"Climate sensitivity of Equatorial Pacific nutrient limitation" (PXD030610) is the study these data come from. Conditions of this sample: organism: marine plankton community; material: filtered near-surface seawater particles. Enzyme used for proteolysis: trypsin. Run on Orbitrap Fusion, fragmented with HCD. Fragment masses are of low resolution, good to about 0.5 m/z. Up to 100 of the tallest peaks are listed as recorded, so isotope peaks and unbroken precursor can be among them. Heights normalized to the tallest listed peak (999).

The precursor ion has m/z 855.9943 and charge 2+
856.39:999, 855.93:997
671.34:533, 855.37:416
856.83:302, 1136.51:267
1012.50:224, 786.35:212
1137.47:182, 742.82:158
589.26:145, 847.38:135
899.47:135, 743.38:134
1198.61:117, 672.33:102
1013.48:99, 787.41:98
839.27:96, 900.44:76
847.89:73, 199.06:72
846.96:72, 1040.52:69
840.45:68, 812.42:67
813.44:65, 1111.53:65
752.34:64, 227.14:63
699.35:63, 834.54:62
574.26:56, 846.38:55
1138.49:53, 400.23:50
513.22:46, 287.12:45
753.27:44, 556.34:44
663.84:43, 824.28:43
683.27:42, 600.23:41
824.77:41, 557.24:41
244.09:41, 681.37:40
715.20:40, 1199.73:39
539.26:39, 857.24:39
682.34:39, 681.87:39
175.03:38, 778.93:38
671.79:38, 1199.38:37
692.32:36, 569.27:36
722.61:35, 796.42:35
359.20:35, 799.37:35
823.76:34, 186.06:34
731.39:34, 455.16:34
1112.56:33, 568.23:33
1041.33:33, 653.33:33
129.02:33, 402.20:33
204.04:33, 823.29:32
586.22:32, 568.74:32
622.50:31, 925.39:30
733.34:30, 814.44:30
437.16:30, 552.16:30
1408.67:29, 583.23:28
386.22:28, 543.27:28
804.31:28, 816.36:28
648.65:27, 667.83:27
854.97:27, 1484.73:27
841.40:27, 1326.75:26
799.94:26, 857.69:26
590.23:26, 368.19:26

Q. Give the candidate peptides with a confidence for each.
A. IITGQSVLIDPSSRPK
Confidence: 99%

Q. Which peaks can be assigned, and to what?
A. y1-18 (129.02), a2 (199.06), b2 (227.14), y2 (244.09), y3 (400.23), b5 (513.22), y5 (574.26), b6-17 (583.23), b6 (600.23), y6-18 (653.33), y12^2 (663.84), y6 (671.34), b7-18 (681.37), y13^2 (692.32), b7 (699.35), y14^2 (742.82), y7 (786.35), y7 isotope (787.41), y15^2 (799.37), b8 (812.42), p-18^2 (846.96), p-17^2 (847.89), y8 (899.47), y8 isotope (900.44), b9 (925.39), y9 (1012.50), y9 isotope (1013.48), b10 (1040.52), b10 isotope (1041.33), y10 (1111.53), y10 isotope (1112.56), y11 (1198.61), y12 (1326.75), y14 (1484.73)

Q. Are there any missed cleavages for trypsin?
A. No missed cleavages.